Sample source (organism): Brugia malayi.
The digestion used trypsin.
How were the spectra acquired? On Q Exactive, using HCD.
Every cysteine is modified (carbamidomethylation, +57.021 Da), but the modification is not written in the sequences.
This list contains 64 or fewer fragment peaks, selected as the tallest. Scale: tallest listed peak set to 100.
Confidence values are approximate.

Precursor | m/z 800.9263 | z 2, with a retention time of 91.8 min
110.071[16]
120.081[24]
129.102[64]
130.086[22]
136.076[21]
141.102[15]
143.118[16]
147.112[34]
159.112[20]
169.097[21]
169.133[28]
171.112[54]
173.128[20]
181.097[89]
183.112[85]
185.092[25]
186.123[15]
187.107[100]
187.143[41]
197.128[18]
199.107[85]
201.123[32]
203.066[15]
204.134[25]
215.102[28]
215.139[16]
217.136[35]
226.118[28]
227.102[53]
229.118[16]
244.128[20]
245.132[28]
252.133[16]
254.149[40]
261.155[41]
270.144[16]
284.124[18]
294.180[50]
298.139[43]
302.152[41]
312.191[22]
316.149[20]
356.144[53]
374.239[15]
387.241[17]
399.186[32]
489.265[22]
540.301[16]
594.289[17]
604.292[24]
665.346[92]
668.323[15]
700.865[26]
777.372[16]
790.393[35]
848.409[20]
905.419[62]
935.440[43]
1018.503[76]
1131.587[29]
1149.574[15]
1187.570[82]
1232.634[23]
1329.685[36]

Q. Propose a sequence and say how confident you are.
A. LSAPTILDSVDDLNK (very strong)

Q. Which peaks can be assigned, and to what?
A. y1-H2O 129.102; y1-NH3 130.086; y1 147.112; a2 173.128; b2-H2O 183.112; b2 201.123; y2-NH3 244.128; int APT-H2O 252.133; b3-H2O 254.149; y2 261.155; int APT 270.144; int PTI-H2O 294.180; int LDS-H2O 298.139; int PTI 312.191; int LDS 316.149; y3 374.239; y4 489.265; int PTILD 540.301; y5 604.292; y12^2+ 665.346; y13^2+ 700.865; y7 790.393; y8 905.419; y9 1018.503; y10 1131.587; y11 1232.634; y12 1329.685

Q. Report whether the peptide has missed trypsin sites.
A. No missed sites.

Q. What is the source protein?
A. Bm7075 (bma-pho-8, A0A0K0JQU1), residues 364 to 378.

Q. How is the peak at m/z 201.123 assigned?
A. The identity of the m/z 201.123 peak is b2: the first 2 residues (LS), charge 1+.